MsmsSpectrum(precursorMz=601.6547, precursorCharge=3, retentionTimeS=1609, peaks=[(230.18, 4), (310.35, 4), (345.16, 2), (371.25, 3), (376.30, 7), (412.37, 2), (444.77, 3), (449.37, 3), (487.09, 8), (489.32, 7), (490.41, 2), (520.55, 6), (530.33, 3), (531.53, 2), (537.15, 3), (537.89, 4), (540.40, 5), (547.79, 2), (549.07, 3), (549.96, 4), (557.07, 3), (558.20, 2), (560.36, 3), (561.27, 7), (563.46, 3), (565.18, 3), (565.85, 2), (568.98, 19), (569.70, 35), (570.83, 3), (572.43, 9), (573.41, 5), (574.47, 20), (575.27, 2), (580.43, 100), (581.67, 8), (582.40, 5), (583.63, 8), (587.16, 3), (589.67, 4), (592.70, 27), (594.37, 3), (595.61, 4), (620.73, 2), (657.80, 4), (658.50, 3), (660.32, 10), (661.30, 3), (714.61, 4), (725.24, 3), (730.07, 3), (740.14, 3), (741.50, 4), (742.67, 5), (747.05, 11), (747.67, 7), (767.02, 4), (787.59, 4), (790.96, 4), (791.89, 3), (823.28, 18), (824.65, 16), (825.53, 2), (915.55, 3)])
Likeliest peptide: (+229.16)-TSNQPGTM(+15.99)HDLK(+229.16)
How sure: fairly high
Precursor mass error: +1.4 ppm; Matched intensity: 10%; Bonds covered: 5 of 11; Taxon: Mus musculus; Neutral mass: 1801.942 Da; Order taken from the database: T1-Q4, P5-T7, H9-D10
Marked peaks: 660.32: b4; 572.43: y8(2+); 489.32: y2; 376.30: y1; 741.50: y4; 661.30: b4 13C; 915.55: b7; 490.41: y2 13C

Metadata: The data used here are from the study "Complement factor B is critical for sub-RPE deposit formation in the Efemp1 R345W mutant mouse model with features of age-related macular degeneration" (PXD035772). In terms of species, the sample is from Mus musculus. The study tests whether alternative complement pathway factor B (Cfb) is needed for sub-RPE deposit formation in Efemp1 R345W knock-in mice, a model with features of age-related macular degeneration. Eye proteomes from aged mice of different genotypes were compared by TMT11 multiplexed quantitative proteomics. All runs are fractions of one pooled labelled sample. The enzyme used for digestion was trypsin. Note that the data were acquired on Orbitrap Fusion Lumos with CID fragmentation. Fragment m/z values are accurate only to about 0.5.